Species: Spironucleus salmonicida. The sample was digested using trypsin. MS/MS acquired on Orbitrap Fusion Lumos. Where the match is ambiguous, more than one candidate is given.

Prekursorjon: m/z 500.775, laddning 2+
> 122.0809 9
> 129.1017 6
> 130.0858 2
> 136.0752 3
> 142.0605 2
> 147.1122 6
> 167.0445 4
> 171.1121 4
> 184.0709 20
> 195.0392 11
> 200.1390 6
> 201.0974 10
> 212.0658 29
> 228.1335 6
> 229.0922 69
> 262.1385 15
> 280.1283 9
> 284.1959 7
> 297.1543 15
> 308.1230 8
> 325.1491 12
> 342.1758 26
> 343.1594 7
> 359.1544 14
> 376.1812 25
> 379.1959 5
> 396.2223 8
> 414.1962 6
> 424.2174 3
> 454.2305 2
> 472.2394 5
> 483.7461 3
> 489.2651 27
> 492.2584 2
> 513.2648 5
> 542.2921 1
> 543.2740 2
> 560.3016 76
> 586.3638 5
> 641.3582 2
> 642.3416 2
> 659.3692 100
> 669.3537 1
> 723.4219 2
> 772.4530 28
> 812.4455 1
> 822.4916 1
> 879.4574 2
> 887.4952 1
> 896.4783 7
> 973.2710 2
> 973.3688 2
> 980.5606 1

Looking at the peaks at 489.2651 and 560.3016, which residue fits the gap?
The difference is 71.0365, which corresponds to alanine (A), residue mass 71.0371.

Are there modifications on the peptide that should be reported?
Nope.

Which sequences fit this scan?
- NNIVALNDK (99%)

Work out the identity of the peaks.
129.1017 -> y1-H2O, 130.0858 -> y1-NH3, 147.1122 -> y1, 171.1121 -> int VA, 200.1390 -> int NI-CO, 201.0974 -> a2, 212.0658 -> b2-NH3, 228.1335 -> int NI, 229.0922 -> b2, 262.1385 -> y2, 284.1959 -> int IVA, 325.1491 -> b3-NH3, 342.1758 -> b3, 343.1594 -> int LND, 359.1544 -> y3-NH3, 376.1812 -> y3, 414.1962 -> int ALND, 424.2174 -> b4-NH3, 472.2394 -> y4-NH3, 489.2651 -> y4, 492.2584 -> precursor-NH3++, 542.2921 -> y5-H2O, 543.2740 -> y5-NH3, 560.3016 -> y5, 641.3582 -> y6-H2O, 642.3416 -> y6-NH3, 659.3692 -> y6, 772.4530 -> y7

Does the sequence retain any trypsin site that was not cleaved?
No site was missed.